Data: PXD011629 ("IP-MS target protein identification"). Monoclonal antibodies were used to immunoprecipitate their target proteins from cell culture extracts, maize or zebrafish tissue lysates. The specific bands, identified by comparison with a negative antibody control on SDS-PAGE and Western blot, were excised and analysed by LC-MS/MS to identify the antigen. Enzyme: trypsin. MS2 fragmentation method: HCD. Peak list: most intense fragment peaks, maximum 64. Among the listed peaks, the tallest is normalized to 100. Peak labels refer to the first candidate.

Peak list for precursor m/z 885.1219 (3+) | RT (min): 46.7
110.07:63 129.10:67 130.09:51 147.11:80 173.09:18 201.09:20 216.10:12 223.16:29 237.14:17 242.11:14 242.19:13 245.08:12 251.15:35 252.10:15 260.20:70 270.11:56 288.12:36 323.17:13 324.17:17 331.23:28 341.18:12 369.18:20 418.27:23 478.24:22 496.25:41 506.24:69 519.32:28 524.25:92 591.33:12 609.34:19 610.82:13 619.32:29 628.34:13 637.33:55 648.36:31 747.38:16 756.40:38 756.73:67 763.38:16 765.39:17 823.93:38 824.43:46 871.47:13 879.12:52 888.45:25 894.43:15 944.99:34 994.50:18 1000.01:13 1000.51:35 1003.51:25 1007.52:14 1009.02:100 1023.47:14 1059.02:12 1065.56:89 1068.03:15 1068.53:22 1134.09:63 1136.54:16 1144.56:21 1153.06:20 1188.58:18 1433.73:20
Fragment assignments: 147.11: y1 +K | 260.20: y2 +L | 331.23: y3 +A | 418.27: y4 +S | 519.32: y5 +T | 648.36: y6 +E | 763.38: y7 +D | 894.43: y8 +M | 1023.47: y9 +E | 1136.54: y10 +L | 1433.73: y13 +PSI | 823.93: y15^2 +GR | 888.45: y16^2 +E | 944.99: y17^2 +L | 1009.02: y18^2 +Q | 1065.56: y19^2 +I | 1134.09: y20^2 +H | 201.09: b2 +EA | 288.12: b3 +S | 524.25: b5 +VH | 637.33: b6 +I | 765.39: b7 +Q | 1007.52: b9 +LE | 610.82: b11^2 +GR | 1003.51: b18^2 | 1068.03: b19^2 +E | 129.10: y1-H2O | 130.09: y1-NH3 | 242.19: y2-H2O | 1000.01: y18-H2O^2 | 1000.51: y18-NH3^2 | 270.11: b3-H2O | 369.18: b4-H2O | 506.24: b5-H2O | 619.32: b6-H2O | 747.38: b7-H2O | 871.47: b16-H2O^2 | 994.50: b18-H2O^2 | 1059.02: b19-H2O^2 | 1153.06: b21-H2O^2 | 1188.58: b22-H2O^2 | 173.09: a2 | 496.25: a5 | 609.34: a6 | 879.12: p-H2O^3 | 223.16: internal HI-CO | 237.14: internal VH | 245.08: internal DE | 251.15: internal HI | 324.17: internal SVH | 110.07: H immonium | 824.43: y15^2 iso1 | 1068.53: b19^2 iso1
Rank 1: EASVHIQLEGRPSILEMDETSALK [very high]
Formula: C113H189N31O40S; Calculated monoisotopic mass: 2652.3429 Da; Error: +0.4 ppm; Matched intensity: 88%; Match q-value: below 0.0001; Order not shown by the fragments: E1-A2, G10-R11, P12-I14